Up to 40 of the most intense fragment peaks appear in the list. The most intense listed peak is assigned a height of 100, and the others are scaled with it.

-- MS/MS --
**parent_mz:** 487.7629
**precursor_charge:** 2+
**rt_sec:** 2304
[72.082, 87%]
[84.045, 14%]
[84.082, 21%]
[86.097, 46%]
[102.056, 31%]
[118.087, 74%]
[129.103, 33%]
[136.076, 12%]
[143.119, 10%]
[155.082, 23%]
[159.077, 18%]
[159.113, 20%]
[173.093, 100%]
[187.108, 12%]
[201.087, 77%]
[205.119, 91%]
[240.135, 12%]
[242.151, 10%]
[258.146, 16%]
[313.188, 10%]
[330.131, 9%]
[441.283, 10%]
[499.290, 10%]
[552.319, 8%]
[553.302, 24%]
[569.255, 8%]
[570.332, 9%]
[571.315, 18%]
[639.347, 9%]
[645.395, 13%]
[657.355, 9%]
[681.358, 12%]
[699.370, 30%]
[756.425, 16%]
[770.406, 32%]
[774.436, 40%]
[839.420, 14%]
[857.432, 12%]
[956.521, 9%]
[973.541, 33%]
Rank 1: AEEKLQASV (very high, 99%)
Modified residues: none; Theoretical neutral mass: 973.5080 Da; Precursor error: +3.3 ppm; Explained intensity: 80%; Bond coverage: 6 of 8; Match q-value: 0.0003; Species: Homo sapiens
Fragment ions:
Imm-V: 72.082
Imm-E-18: 84.045
Imm-K-17: 84.082
Imm-L/I: 86.097
Imm-E: 102.056
y1: 118.087
int AS: 159.077
a2: 173.093
y2-18: 187.108
b2: 201.087
y2: 205.119
int LQ: 242.151
y3-18: 258.146
int LQA: 313.188
b3: 330.131
int KLQA: 441.283
y5-18: 499.290
b5-18: 553.302
b5: 571.315
y6: 645.395
b6-18: 681.358
b6: 699.370
y7-18: 756.425
b7: 770.406
y7: 774.436
b8: 857.432

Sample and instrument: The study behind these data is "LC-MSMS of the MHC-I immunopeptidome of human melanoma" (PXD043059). The analysed material came from Homo sapiens. The sample: extract: MHC class I immunoprecipitated peptides. The analysis was done without digesting the sample with a protease. The experiment used orbitrap as its mass spectrometer.